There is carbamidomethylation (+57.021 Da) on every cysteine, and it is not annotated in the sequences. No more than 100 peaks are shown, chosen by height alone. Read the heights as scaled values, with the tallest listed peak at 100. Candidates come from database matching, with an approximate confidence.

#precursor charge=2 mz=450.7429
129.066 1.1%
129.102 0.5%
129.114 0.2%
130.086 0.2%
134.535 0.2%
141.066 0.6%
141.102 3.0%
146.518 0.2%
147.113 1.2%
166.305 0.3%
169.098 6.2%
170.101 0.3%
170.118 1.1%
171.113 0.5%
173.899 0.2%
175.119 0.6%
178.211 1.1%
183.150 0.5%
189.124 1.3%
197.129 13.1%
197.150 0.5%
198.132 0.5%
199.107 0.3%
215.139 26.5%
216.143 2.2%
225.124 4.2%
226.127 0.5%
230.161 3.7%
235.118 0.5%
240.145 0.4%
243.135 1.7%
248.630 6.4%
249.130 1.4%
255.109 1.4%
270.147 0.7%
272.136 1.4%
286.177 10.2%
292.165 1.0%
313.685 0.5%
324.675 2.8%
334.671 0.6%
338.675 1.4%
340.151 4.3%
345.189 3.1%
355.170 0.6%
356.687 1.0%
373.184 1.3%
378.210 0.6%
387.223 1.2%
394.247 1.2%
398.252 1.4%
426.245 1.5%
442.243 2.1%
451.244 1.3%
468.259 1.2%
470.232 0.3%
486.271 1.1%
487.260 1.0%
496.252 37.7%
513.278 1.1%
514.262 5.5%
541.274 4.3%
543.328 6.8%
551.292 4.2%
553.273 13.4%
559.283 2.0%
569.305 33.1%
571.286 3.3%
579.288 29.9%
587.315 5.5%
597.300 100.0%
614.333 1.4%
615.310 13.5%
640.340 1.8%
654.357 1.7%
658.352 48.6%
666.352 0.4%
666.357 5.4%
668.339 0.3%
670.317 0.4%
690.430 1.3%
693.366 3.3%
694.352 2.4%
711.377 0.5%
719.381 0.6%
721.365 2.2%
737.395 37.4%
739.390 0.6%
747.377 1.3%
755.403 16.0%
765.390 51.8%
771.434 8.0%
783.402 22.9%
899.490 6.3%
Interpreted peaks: 189.124 y(2) +AV | 286.177 y(3) +P | 387.223 y(4) +T | 543.328 y(5) +R | 658.352 y(6) +D | 771.434 y(7) +L | 243.135 b(2) +EL | 514.262 b(4) +DR | 615.310 b(5) +T | 356.687 b(6)^2 +P | 783.402 b(7) +A | 171.113 y(2)-18 | 640.340 y(6)-18 | 225.124 b(2)-18 | 340.151 b(3)-18 | 496.252 b(4)-18 | 248.630 b(4)-18^2 | 597.300 b(5)-18 | 694.352 b(6)-18 | 765.390 b(7)-18 | 215.139 a(2) | 486.271 a(4) | 587.315 a(5) | 755.403 a(7) | 141.102 int(PA-28) | 169.098 int(PA) | 199.107 int(TP) | 270.147 int(TPA) | 272.136 int(DR) | 373.184 int(DRT) | 426.245 int(RTPA) | 129.114 imm(R) | 170.101 int(PA) M+1 | 216.143 a(2) M+1 | 226.127 b(2)-18 M+1 | 249.130 b(4)-18^2 M+1
Peptide matches:
* ELDRTPAV: almost certain, 99%
Chemical formula: C38H65N11O14; Share of listed intensity explained: 66%; Cleavages seen: 7 of 7; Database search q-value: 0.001; Observed mass: 899.471 Da; Order taken from the database: none

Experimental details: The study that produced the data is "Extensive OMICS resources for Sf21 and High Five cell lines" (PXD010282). The study covers Spodoptera frugiperda and Trichoplusia ni. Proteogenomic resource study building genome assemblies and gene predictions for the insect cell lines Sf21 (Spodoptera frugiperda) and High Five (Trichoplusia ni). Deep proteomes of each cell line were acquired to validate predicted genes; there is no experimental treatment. Recorded for this sample: strain: High Five; material: cells; extract: tryptic peptides, high pH reversed-phase prefractionated; method: MaxQuant Andromeda peak list, HCD FTMS. The digestion used trypsin. Charge deconvolution was applied to those fragments whose charge was readable.